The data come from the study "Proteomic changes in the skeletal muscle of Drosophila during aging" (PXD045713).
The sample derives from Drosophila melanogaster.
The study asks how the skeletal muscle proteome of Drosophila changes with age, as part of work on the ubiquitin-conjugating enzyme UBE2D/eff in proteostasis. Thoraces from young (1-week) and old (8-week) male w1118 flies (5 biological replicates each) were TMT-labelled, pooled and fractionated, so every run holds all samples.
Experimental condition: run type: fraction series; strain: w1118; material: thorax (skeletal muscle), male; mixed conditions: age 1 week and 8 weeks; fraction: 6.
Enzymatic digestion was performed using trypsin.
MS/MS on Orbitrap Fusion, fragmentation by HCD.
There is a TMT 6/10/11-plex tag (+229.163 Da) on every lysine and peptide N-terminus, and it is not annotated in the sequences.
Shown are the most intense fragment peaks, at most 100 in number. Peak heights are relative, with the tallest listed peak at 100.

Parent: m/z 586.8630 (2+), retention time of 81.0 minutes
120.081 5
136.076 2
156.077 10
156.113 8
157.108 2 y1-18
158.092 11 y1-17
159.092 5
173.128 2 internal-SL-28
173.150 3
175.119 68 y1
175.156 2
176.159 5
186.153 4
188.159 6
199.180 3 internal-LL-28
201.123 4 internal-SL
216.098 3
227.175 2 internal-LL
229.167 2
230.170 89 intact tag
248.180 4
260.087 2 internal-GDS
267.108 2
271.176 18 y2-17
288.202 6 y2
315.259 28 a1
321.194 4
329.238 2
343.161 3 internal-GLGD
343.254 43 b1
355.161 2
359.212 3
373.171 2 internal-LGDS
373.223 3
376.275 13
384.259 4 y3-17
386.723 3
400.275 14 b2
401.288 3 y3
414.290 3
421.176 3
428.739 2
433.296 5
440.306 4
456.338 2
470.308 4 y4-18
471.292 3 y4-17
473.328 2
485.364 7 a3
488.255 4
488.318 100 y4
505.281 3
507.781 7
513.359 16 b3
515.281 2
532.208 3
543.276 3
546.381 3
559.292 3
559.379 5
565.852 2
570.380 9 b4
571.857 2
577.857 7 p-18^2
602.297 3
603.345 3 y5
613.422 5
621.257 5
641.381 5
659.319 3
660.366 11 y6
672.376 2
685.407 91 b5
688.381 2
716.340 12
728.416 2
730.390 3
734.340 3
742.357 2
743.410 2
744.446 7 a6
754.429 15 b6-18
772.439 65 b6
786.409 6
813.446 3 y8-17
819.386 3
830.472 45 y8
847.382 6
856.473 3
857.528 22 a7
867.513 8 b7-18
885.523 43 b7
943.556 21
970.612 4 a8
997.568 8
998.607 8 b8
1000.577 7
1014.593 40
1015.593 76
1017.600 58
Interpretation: LGLGDSLLR (0.99)
Modifications: only the fixed ones | Chemical formula: C49[13C]4H94N13[15N]O15 | Theoretical neutral mass: 1171.7128 Da | Precursor mass error: -1.1 ppm | Explained intensity: 65% | Backbone bonds with an ion: 8 of 8 | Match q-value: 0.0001 | Organism: Drosophila melanogaster | Observed mass: 1171.711 Da